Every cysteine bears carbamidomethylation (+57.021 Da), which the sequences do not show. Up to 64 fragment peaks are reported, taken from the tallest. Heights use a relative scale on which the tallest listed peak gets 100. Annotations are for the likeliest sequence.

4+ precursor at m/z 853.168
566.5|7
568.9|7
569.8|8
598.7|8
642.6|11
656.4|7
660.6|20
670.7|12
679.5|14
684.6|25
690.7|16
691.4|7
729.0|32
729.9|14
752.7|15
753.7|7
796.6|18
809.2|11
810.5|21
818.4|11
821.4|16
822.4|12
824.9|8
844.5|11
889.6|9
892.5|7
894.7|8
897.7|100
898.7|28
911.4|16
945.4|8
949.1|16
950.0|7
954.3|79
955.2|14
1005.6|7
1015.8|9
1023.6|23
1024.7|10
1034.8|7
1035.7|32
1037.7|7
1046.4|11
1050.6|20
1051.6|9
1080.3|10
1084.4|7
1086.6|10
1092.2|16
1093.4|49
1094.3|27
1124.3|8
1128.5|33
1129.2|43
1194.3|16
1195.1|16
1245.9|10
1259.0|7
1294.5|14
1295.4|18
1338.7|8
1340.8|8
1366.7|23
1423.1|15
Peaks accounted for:
* 566.5 = b6
* 569.8 = y16(3+)
* 598.7 = y17(3+)
* 660.6 = y13(2+)
* 679.5 = b7
* 684.6 = y7
* 729.0 = y14(2+) or y20(3+)
* 752.7 = b15(2+) or y21(3+)
* 796.6 = y22(3+)
* 809.2 = b16(2+)
* 810.5 = y15(2+)
* 821.4 = y8
* 894.7 = b10
* 897.7 = y17(2+)
* 911.4 = y26(3+)
* 949.1 = y27(3+)
* 954.3 = y18(2+)
* 1005.6 = b11-H2O
* 1015.8 = y29(3+)
* 1023.6 = b11
* 1024.7 = b11 13C
* 1034.8 = y10
* 1035.7 = y19(2+)
* 1046.4 = b20(2+)
* 1092.2 = y32(3+)
* 1093.4 = y20(2+)
* 1124.3 = b22(2+)
* 1128.5 = y21(2+)
* 1194.3 = y22(2+)
* 1245.9 = b24(2+)
* 1259.0 = y23(2+)
* 1294.5 = y24(2+)
* 1295.4 = b25(2+)
* 1340.8 = b14
* 1423.1 = y27(2+)
Possible identities:
1. K[Label:13C(6)15N(2)]TGATVIGSAEMADYLSSYHGVENVHGMNIGGK[Label:13C(6)15N(2)]: very strong
PTMs: a heavy SILAC label on K1 and a heavy SILAC label on K33 | Monoisotopic mass: 3408.6413 Da | Share of listed intensity explained: 65% | Cleavages seen: 20 of 32 | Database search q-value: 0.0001 | Organism: Staphylococcus aureus | Neutral mass: 3408.643 Da

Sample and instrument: The sample derives from Staphylococcus aureus subsp. aureus str. Newman. The peptides come from proteins digested with trypsin. Fragmentation method: CID. Fragments were measured at unit resolution, so match them within 0.5 m/z.